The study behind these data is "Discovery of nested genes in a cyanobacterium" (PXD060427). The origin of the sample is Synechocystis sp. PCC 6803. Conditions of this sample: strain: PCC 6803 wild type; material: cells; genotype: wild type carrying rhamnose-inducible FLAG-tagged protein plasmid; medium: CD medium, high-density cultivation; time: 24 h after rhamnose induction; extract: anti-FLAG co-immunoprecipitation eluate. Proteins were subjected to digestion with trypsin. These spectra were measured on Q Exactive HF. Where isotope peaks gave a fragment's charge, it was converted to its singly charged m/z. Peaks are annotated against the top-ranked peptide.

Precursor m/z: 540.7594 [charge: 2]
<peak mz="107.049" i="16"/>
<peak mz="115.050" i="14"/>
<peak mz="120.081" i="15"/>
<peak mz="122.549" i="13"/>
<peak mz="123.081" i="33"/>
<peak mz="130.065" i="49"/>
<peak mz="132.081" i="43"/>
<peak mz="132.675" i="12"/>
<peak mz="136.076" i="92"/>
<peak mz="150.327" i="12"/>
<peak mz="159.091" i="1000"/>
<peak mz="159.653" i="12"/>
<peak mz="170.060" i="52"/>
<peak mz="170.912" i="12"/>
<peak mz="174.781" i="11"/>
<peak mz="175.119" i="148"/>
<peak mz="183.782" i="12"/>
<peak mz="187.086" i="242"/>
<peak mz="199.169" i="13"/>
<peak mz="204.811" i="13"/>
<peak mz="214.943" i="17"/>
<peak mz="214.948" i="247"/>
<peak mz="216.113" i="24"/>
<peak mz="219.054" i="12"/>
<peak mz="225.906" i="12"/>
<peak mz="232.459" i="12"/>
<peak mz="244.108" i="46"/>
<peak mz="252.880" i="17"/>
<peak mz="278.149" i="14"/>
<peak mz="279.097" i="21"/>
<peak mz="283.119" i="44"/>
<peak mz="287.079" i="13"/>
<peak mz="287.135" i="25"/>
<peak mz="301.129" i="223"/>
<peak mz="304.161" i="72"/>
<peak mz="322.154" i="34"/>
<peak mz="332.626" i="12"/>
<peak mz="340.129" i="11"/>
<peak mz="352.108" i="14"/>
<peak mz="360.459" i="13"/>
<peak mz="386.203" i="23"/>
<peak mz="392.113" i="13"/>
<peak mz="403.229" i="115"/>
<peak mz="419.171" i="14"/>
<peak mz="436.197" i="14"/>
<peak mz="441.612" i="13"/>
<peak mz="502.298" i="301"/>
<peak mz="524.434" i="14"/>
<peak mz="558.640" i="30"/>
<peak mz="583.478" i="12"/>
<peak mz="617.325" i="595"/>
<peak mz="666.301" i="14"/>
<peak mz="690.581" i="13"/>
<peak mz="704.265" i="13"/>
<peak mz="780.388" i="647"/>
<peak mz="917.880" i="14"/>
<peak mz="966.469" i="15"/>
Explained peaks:
- 175.119: y1 +R
- 304.161: y2 +E
- 403.229: y3 +V
- 502.298: y4 +V
- 617.325: y5 +D
- 780.388: y6 +Y
- 966.469: y7 +W
- 115.050: b2 +GG
- 301.129: b3 +W
- 287.135: y2-NH3
- 386.203: y3-NH3
- 283.119: b3-H2O
- 216.113: GW-CO internal
- 244.108: GW internal
- 279.097: YD internal
- 136.076: Imm-Y
- 159.091: Imm-W
Rank 1: GGWYDVVER
Confidence in the match: 99%
PTMs: none
Bonds covered: 7 of 8
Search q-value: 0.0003
Protein: Slr1855 protein (slr1855, P73606)
Precursor neutral mass: 1079.504 Da